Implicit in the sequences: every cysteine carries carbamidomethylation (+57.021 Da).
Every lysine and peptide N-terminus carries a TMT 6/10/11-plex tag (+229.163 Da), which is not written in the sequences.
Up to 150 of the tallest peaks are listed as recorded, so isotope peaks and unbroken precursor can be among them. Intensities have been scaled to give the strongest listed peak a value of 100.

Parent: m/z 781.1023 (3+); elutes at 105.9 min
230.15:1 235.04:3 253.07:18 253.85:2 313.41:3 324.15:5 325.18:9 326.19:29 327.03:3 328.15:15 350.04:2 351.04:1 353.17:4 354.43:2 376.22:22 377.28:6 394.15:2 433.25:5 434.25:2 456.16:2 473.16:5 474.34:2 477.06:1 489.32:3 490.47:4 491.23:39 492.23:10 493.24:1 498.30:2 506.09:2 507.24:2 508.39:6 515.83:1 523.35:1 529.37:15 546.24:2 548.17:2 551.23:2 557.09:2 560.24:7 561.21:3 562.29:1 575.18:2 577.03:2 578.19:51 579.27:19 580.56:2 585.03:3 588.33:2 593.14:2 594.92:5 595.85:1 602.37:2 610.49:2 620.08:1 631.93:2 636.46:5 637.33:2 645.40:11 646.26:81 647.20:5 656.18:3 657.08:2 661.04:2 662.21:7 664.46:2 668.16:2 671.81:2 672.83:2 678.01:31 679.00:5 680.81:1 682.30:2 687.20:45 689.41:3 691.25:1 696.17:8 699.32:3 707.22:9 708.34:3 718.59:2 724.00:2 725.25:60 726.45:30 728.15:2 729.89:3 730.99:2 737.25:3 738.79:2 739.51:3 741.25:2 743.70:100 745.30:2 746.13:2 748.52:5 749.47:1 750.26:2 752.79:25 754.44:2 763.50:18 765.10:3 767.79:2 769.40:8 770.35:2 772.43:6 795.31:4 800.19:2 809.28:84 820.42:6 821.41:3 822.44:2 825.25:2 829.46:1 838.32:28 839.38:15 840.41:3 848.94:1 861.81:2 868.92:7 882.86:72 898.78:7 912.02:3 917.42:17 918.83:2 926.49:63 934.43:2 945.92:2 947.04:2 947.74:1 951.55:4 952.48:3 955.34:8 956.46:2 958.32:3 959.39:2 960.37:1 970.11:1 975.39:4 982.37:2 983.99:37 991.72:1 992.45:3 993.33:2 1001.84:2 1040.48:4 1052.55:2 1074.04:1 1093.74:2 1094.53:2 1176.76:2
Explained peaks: y1 +K (376.22), y2 +D (491.23), y3 +S (578.19), y4 +F (725.25), y5 +L (838.32), y6 +L (951.55), b5 (795.31), b6 +Y (958.32), b7++ +V (529.37), b9++ +MT (645.40), b10++ +T (696.17), b11++ +L (752.79), b12++ +L (809.28), b13++ +F (882.86), b14++ +S (926.49), b15++ +D (983.99), y2-H2O (473.16), y3-H2O (560.24), y4-H2O (707.22), y6-NH3 (934.43), b14-H2O++ or b14-NH3++ (917.42), y1 13C (377.28), y2 13C (492.23), y3 13C (579.27), y4 13C (726.45), y5 13C (839.38), b6 13C (959.39)
Peptide: SHLLDYVMTTLLFSDK
Confidence in the match: 99%
Elemental formula: C102[13C]8H175N21[15N]2O30S | Calculated monoisotopic mass: 2340.2805 Da | Error: +2.0 ppm | Matched intensity: 50% | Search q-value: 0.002 | From protein: Pachytene checkpoint protein 2 homolog (TRIP13, Q15645) | Protein positions: 147-162 | Taxon: Homo sapiens | Order not shown by the fragments: S1-D5, M8-T9

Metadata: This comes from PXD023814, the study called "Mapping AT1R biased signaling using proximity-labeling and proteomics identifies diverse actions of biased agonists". The sample comes from Homo sapiens. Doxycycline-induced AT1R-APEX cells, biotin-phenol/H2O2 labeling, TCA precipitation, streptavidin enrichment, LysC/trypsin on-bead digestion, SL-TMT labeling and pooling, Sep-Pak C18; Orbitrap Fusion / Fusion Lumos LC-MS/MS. Conditions of this sample: material: cells (streptavidin-enriched proximity-labeled proteins); genotype: doxycycline-inducible AT1R-APEX overexpression; extract: biotin-streptavidin enrichment; method: TMT multiplexed labeling, Orbitrap. Enzyme: trypsin. The technique used to fragment the peptides was CID. The fragment scans are low resolution (about ±0.5 m/z).